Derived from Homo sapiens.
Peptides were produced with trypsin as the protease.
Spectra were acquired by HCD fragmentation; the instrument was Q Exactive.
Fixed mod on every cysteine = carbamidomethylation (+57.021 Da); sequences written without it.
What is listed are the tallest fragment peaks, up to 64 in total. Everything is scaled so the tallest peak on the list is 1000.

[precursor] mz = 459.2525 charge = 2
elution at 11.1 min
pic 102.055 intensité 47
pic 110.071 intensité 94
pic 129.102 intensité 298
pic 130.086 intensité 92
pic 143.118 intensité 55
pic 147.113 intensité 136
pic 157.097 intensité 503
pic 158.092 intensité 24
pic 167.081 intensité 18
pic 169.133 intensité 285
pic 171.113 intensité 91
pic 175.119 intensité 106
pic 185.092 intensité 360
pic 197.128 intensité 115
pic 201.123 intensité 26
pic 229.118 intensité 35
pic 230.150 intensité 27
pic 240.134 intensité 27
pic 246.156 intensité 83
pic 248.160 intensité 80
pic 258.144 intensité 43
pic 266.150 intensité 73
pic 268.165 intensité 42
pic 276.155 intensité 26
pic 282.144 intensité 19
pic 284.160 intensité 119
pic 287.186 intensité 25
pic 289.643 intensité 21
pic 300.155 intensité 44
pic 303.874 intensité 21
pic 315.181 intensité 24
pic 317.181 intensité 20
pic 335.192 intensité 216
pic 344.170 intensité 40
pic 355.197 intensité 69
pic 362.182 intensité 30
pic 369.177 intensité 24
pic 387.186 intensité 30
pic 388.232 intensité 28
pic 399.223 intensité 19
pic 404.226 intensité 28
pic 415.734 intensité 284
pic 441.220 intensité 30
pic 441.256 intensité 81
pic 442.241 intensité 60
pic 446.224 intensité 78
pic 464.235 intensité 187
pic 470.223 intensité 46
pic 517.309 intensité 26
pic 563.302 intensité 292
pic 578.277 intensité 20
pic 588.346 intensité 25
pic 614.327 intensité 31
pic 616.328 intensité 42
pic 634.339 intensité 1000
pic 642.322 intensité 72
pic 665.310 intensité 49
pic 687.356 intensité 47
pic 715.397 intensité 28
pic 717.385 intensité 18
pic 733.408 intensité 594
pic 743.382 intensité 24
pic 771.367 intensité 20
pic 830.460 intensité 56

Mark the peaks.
{"y1": 147.113, "y2": 248.160, "y3": 335.192, "y4": 464.235, "y5": 563.302, "y6": 634.339, "y7": 733.408, "y8": 830.460, "y8^2": 415.734, "b2": 185.092, "b3": 284.160, "b4": 355.197, "y1-H2O": 129.102, "y1-NH3": 130.086, "y2-H2O": 230.150, "y3-H2O": 317.181, "y4-H2O": 446.224, "y6-H2O": 616.328, "y7-H2O": 715.397, "b2-H2O": 167.081, "b3-H2O": 266.150, "a2": 157.097, "internal VA-CO": 143.118, "internal PV-CO": 169.133, "internal VA": 171.113, "internal PV": 197.128, "internal VQ(+0.98)-CO": 201.123, "internal VQ(+0.98)": 229.118, "internal PVA": 268.165, "internal AVQ(+0.98)": 300.155, "internal AVQ(+0.98)S": 387.186, "internal VAVQ(+0.98)": 399.223}

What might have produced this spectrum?
SPVAVQ(+0.98)STK [0.99]

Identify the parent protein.
Delta(3,5)-Delta(2,4)-dienoyl-CoA isomerase, mitochondrial (ECH1, Q13011), residues 268 to 276.

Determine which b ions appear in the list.
b2, b3 and b4.

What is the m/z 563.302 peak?
Peak at m/z 563.302, assigned y5: the last 5 residues (VQSTK), charge 1+.